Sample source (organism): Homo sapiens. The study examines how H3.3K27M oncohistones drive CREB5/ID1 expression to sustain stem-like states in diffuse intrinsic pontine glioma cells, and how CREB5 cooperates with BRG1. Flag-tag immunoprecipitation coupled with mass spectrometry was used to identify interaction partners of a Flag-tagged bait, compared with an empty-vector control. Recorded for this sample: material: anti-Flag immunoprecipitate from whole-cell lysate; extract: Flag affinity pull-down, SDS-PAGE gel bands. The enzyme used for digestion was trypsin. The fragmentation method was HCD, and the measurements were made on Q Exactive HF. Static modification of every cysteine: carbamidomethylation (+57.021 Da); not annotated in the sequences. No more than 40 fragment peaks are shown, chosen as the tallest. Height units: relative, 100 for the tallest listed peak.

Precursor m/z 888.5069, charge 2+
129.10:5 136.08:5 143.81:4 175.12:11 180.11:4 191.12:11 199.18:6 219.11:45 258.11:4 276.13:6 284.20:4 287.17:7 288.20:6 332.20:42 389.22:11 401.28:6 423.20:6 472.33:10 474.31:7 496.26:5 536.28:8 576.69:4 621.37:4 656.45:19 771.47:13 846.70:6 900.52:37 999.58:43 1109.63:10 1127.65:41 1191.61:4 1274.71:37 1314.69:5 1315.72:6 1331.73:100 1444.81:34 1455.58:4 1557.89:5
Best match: AFILGFQVEDALALIR
Conf.: 99%
Next best: nothing close
Modifications: none
Elemental formula: C84H134N20O22
Monoisotopic mass: 1774.9982 Da
Mass error: +0.6 ppm
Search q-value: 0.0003
Source protein: RNA-binding protein PNO1 (PNO1, Q9NRX1)
Residues: 139-154
Taxon: Homo sapiens
Neutral mass: 1774.999 Da
Stretches of unproven order: A1-F2
What each peak is: 1331.73 y_12, 219.11 b_2, 999.58 y_9, 332.20 b_3, 1127.65 y_10, 900.52 y_8, 1274.71 y_11, 1444.81 y_13, 656.45 y_6, 771.47 y_7, 191.12 a_2, 175.12 y_1, 1109.63 y_10-H2O, 472.33 y_4, 288.20 y_2, 401.28 y_3, 276.13 internal FQ, 1557.89 y_14, 1191.61 b_11, 284.20 internal ILG